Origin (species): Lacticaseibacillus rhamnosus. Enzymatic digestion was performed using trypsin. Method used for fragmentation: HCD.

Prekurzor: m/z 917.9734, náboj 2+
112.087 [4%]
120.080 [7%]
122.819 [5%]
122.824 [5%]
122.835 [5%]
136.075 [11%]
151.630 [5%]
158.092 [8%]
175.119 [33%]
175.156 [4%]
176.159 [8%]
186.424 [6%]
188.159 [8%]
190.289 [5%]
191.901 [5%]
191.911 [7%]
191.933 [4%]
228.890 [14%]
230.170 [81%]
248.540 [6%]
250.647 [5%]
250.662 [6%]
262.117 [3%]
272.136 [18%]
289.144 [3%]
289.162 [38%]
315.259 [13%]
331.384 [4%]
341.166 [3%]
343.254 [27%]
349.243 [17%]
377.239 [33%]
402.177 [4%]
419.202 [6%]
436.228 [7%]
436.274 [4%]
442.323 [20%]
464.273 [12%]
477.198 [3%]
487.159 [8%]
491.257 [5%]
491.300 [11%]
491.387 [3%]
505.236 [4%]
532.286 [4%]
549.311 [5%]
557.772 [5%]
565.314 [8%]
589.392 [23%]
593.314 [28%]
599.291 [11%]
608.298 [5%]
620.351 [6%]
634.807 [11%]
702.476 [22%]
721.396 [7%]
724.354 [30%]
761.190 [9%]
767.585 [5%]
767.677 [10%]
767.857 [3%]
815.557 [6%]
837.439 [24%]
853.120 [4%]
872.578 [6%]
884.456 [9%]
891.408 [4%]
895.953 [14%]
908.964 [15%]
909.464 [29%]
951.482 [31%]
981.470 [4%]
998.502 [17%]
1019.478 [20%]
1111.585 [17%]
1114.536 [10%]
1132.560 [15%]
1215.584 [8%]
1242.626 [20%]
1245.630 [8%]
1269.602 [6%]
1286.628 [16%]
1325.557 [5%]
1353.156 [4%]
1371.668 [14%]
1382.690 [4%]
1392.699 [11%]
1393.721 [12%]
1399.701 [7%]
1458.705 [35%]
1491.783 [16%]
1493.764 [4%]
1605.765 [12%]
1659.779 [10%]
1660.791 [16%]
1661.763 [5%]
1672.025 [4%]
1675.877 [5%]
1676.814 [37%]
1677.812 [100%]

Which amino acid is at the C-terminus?
Arginine [R].

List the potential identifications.
[TMT6plex]-FSEMLNYTALFNR
Assignment confidence: 99%

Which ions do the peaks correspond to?
R-NH3 immonium 112.087 | F immonium 120.080 | Y immonium 136.075 | y1-NH3 158.092 | y1 175.119 | whole tag 230.170 | FN internal 262.117 | y2-NH3 272.136 | y2 289.162 | a1 349.243 | b1 377.239 | y3-NH3 419.202 | y3 436.228 | a2 436.274 | b2 464.273 | y4-NH3 532.286 | y4 549.311 | a3 565.314 | b3 593.314 | y5 620.351 | y6 721.396 | b4 724.354 | b5 837.439 | y7 884.456 | precursor-H2O 2+ 908.964 | precursor-NH3 2+ 909.464 | b6 951.482 | y8-NH3 981.470 | y8 998.502 | y9 1111.585 | b7 1114.536 | b8 1215.584 | y10 1242.626 | b9-NH3 1269.602 | b9 1286.628 | y11 1371.668 | b10-NH3 1382.690 | b10 1399.701 | y12 1458.705
Probably mixed in: [TMT6plex]-IVFILGAGSLETDGGR (2+), giving b2 442.323 | y5 505.236 | b3 589.392 | b4 702.476 | b5 815.557 | b6 872.578 | y11 1019.478 | y12 1132.560 | y15 1491.783